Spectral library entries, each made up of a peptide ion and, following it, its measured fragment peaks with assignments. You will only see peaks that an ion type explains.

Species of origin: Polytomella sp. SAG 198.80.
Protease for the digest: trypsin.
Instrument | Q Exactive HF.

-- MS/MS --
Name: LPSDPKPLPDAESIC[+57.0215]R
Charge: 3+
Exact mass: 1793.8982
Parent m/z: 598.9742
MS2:
175.119: 3 y1
183.149: 3 a2
211.144: 2 b2
226.155: 9 internal PK
300.119: 4 internal PSD
448.232: 2 y3
474.219: 7 y8^2+
525.264: 2 internal PSDPK
535.264: 14 y4
638.341: 3 b6
643.327: 2 y11^2+
646.306: 2 y5-H2O
664.310: 10 y5
691.855: 8 y12^2+
735.340: 33 y6
850.369: 25 y7
947.420: 63 y8
1157.561: 100 y10
Confidence: very high